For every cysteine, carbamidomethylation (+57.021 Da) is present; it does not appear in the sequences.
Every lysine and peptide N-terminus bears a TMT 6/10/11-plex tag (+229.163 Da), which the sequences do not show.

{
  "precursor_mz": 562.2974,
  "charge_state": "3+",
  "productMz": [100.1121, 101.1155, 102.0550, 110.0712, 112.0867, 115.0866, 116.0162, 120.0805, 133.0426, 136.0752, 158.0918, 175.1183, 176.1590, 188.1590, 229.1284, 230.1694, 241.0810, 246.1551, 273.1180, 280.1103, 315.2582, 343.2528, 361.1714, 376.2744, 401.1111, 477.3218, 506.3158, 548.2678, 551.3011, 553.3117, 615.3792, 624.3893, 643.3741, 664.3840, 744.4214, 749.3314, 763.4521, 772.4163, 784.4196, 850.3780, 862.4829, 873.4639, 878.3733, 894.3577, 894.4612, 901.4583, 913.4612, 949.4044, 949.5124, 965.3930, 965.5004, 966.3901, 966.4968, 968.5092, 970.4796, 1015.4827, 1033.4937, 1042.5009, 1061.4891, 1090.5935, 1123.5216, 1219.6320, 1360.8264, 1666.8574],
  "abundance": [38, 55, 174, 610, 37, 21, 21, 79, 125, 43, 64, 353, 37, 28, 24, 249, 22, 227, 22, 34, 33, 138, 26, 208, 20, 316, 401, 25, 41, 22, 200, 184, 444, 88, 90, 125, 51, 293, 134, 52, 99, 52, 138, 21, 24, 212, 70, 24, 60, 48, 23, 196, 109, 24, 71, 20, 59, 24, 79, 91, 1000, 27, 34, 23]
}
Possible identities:
  LYHEECFTK (prob. 99%)
Formula: C71[13C]8H119N15[15N]2O21S | Intensity explained: 55% | Bond coverage: 8 of 8 | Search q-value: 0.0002 | Species: Nematostella vectensis | Order not fixed by the main ion series: none
Peak assignments: 102.0550 Imm-E; 110.0712 Imm-H; 120.0805 Imm-F; 133.0426 Imm-C(cam); 136.0752 Imm-Y; 230.1694 cleaved tag; 315.2582 a1; 343.2528 b1; 376.2744 y1; 477.3218 y2; 506.3158 b2; 615.3792 a3; 624.3893 y3; 643.3741 b3; 744.4214 a4; 772.4163 b4; 784.4196 y4; 873.4639 a5; 901.4583 b5; 913.4612 y5; 1033.4937 a6; 1042.5009 y6; 1061.4891 b6

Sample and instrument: Biological source: Nematostella vectensis. Sample conditions: material: decellularized mesoglea (extracellular matrix). Digestion protease: trypsin. The measurements were made on Q Exactive.